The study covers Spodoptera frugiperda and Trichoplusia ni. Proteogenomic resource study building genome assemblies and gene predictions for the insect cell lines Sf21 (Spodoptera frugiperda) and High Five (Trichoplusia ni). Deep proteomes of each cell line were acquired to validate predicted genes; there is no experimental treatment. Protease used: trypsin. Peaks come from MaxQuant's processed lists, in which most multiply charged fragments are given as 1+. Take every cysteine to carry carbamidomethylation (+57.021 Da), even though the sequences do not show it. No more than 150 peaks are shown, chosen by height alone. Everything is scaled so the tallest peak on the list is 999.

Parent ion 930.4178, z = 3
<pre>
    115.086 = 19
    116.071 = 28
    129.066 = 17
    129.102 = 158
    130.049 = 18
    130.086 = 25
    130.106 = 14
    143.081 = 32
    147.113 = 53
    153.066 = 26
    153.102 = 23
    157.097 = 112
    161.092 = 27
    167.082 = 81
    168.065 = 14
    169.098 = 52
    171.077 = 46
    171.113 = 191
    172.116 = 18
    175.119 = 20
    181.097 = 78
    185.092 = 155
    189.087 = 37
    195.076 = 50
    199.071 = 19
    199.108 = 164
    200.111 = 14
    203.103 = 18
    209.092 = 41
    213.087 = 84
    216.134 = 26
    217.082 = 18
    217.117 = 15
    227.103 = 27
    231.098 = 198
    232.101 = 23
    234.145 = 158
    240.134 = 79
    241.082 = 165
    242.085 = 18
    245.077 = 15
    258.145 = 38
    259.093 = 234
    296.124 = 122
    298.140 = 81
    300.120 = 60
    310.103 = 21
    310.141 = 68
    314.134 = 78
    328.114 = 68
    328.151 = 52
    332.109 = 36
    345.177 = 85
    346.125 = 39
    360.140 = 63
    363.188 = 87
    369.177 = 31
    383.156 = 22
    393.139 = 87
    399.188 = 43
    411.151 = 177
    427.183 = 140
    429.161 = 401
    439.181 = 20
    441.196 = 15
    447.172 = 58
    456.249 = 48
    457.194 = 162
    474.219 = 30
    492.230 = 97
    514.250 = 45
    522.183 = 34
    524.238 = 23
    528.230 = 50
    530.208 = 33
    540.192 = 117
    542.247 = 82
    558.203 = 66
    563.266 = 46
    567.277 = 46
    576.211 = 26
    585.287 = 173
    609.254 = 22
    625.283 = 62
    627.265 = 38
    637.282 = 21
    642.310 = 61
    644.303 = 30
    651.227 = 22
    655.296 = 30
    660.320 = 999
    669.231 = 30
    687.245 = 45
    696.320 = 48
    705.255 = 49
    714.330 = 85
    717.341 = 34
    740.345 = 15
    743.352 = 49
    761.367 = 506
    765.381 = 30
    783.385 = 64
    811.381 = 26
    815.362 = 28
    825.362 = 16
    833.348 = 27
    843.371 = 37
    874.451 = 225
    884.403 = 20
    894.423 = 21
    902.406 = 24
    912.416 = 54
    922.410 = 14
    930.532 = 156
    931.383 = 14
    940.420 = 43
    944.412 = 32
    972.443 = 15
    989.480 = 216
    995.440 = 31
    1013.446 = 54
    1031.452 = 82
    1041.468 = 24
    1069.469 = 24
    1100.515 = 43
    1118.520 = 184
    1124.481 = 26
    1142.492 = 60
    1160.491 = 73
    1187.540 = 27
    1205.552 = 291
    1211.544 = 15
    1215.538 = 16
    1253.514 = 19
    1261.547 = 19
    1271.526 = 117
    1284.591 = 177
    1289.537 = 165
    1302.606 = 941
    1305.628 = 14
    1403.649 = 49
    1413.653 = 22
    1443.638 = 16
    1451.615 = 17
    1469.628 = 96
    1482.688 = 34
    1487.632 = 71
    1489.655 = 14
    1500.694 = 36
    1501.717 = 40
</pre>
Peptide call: EESTEEKPTEEPTPSEDITPAEESK
Estimated probability: 99%
Could also be: none in contention
PTMs: none
Elemental formula: C115H181N27O53
Precursor error: +0.6 ppm
Matched intensity: 78%
Cleavages seen: 22 of 24
Organism: Spodoptera frugiperda
Measured neutral mass: 2788.232 Da
Stretches of unproven order: P8-T9
Peak labels:
y1-18 129.102
y1-17 130.086
y1-18 M+1 130.106
y1 147.113
int(PS-28) 157.097
int(ST-28) 161.092
int(PS-18) 167.082
int(PA) 169.098
int(ST-18) 171.077
int(PT-28) 171.113
int(PT-28) M+1 172.116
int(PT-18) 181.097
int(PS) 185.092
int(ST) 189.087
int(ES-18) 199.071
int(PT) 199.108
int(PT) M+1 200.111
int(EP-18) 209.092
y2-18 216.134
int(ES) 217.082
y2-17 217.117
int(EP) 227.103
a2 231.098
a2 M+1 232.101
y2 234.145
int(EK-18) 240.134
b2-18 241.082
b2-18 M+1 242.085
int(ED) 245.077
int(EK) 258.145
b2 259.093
int(PSE-18) 296.124
int(PAE) 298.140
int(PTE-18) 310.141
int(PSE) 314.134
b3-18 328.114
int(PTE) 328.151
int(SED) 332.109
y3-18 345.177
b3 346.125
int(TEE) 360.140
y3 363.188
int(TPAE) 399.188
int(PAEE) 427.183
b4-18 429.161
b4 447.172
b8-17^2 457.194
y4-18 474.219
y4 492.230
int(PSEDI) 542.247
b5-18 558.203
y5 563.266
b5 576.211
int(PTPSED) 627.265
y6-18 642.310
int(PTEEPT) 655.296
y6 660.320
b6-18 687.245
b6 705.255
y7-18 743.352
y7 761.367
b7 833.348
y8 874.451
y9-17 972.443
y9 989.480
b9-18 1013.446
b9 1031.452
y10-18 1100.515
y10 1118.520
b10-18 1142.492
b10 1160.491
y11-18 1187.540
y11 1205.552
a11 1261.547
b11-18 1271.526
y12-18 1284.591
b11 1289.537
y12 1302.606
y13 1403.649
b13-18 1469.628
y14-18 1482.688
b13 1487.632
y14 1500.694